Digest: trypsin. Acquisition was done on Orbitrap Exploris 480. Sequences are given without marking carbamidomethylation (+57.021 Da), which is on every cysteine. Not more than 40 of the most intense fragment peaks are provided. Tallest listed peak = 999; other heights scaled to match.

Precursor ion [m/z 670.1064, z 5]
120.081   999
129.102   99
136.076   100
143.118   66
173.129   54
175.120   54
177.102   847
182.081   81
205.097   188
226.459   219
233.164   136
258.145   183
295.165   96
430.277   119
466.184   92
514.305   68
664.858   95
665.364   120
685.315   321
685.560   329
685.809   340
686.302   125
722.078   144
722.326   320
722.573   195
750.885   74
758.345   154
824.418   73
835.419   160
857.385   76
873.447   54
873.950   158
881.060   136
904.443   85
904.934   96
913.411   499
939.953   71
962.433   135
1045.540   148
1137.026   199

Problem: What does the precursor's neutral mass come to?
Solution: By the relation M = (m/z − 1.00728) × 5, M is 3345.496 Da.

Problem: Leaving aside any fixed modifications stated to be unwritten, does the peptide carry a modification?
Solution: None.

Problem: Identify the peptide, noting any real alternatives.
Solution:
#1 GFSGIFPACHPCHACFGDWDRVVQDLAAR | almost certain, 99%

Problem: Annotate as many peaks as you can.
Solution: imm. F (120.081), a2 (177.102), y23³⁺ (913.411), y19²⁺ (1137.026), b2 (205.097), SGI internal (258.145), y19³⁺ (758.345), y22³⁺ (881.060), y24³⁺ (962.433), y11²⁺ iso1 (665.364), y4 (430.277), y11²⁺ (664.858), y21³⁺ (857.385), y13²⁺ (750.885), y14²⁺ (824.418), y16²⁺ (939.953), y9²⁺ (514.305), y1 (175.120)

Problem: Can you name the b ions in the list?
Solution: b2.